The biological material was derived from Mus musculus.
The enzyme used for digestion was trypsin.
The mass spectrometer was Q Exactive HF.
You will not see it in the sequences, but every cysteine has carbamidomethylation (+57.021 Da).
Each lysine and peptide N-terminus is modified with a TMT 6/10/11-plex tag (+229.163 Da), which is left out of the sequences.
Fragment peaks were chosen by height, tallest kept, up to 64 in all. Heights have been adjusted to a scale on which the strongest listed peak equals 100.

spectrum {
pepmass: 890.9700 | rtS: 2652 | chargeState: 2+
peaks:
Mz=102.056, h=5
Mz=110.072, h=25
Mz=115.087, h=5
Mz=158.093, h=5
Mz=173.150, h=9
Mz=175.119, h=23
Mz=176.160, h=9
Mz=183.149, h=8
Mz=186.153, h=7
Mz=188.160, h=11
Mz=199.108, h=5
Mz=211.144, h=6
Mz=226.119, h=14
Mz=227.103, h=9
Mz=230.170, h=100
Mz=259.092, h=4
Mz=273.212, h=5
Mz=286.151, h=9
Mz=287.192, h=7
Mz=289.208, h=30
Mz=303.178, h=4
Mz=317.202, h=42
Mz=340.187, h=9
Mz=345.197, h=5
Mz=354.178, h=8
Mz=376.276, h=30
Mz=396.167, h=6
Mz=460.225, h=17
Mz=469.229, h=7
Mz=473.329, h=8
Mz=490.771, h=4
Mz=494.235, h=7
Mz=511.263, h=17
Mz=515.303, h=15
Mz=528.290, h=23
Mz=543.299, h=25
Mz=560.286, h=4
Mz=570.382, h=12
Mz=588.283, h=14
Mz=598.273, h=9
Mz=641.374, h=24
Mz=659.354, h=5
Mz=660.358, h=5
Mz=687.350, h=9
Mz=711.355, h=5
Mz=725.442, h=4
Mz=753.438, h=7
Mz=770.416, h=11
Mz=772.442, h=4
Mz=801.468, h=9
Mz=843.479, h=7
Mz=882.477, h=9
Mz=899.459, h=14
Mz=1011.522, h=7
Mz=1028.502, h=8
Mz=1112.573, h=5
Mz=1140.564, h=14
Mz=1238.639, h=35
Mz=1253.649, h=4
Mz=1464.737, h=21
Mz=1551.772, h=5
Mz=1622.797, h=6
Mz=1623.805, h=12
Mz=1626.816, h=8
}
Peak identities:
m/z 175.119: y1
m/z 303.178: y2
m/z 528.290: y4
m/z 641.374: y5
m/z 770.416: y6
m/z 899.459: y7
m/z 1028.502: y8
m/z 1238.639: y10
m/z 1464.737: y12
m/z 317.202: b1
m/z 543.299: b3
m/z 753.438: b5
m/z 882.477: b6
m/z 1011.522: b7
m/z 1140.564: b8
m/z 1253.649: b9
m/z 158.093: y1-NH3
m/z 286.151: y2-NH3
m/z 511.263: y4-NH3
m/z 289.208: a1
m/z 515.303: a3
m/z 725.442: a5
m/z 1112.573: a8
m/z 183.149: int PL-CO
m/z 199.108: int PE-CO
m/z 211.144: int PL
m/z 226.119: int PQ
m/z 227.103: int PE
m/z 259.092: int EE
m/z 340.187: int EPL
m/z 354.178: int PQQ
m/z 469.229: int EPLE
m/z 598.273: int PLEEE
m/z 711.355: int PLEEEL
m/z 102.056: imm. E
m/z 230.170: cleaved tag
Candidate sequences:
* SPEPLEEELPQQR: 0.99
Modifications: only the fixed ones; Elemental formula: C74[13C]4H126N19[15N]O27; Calculated monoisotopic mass: 1779.9206 Da; Precursor mass error: +2.7 ppm; Intensity explained: 68%; Bond coverage: 9 of 12; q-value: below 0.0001; Protein: Large ribosomal subunit protein uL23m (Mrpl23, O35972); Taxon: Mus musculus; Observed mass: 1779.925 Da; Residues the ladder does not order: P2-E3, P4-L5, P10-Q11